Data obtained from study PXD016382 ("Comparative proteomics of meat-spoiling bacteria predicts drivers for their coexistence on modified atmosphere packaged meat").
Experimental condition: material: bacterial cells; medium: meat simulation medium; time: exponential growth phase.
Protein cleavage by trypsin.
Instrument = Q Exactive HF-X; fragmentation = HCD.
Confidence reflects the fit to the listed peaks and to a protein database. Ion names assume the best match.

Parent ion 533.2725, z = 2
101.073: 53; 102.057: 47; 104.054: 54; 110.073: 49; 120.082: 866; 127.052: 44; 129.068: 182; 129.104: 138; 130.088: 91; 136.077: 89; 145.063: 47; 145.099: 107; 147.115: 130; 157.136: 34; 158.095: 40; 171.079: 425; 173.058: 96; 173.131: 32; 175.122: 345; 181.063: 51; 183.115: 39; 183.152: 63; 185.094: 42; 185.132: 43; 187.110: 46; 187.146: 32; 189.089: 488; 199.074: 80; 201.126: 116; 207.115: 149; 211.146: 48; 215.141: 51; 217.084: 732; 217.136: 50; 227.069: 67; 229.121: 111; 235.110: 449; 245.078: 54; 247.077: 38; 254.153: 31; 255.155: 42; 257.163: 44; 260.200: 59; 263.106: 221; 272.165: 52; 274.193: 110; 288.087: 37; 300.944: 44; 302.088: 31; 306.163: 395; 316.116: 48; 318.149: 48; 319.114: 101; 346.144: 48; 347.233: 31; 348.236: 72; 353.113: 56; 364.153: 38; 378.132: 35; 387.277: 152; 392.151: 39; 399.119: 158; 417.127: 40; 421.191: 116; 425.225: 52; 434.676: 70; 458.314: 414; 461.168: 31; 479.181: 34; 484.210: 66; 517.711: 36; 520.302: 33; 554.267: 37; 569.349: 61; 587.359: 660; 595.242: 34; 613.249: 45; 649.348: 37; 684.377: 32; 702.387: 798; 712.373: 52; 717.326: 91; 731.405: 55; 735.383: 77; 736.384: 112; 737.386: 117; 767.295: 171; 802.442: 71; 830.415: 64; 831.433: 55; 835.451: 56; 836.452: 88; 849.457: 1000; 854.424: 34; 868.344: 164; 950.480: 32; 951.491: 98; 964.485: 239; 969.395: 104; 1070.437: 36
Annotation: {"175.122": "y1+ +R", "274.193": "y2+ +V", "387.277": "y3+ +L", "458.314": "y4+ +A", "587.359": "y5+ +E", "702.387": "y6+ +D", "849.457": "y7+ +F", "425.225": "y7++", "964.485": "y8+ +D", "217.084": "b2+ +TD", "364.153": "b3+ +F", "479.181": "b4+ +D", "158.095": "y1-NH3+", "257.163": "y2-NH3+", "569.349": "y5-H2O+", "684.377": "y6-H2O+", "199.074": "b2-H2O+", "346.144": "b3-H2O+", "461.168": "b4-H2O+", "189.089": "a2+", "157.136": "AL-CO internal", "185.132": "AL internal", "227.069": "DE-H2O internal", "235.110": "DF-CO internal", "245.078": "DE internal", "263.106": "DF internal", "316.116": "DEA internal", "378.132": "DFD internal", "392.151": "FDE internal", "102.057": "immonium E", "120.082": "immonium F"}
Possible peptides:
1) TDFDEALVR: 99%
Chemical formula: C46H72N12O17; Theoretical neutral mass: 1064.5138 Da; Mass error: +15.6 ppm; Intensity explained: 57%; Backbone bonds with an ion: 8 of 8; Precursor neutral mass: 1064.530 Da; Residues whose order the peaks leave open: none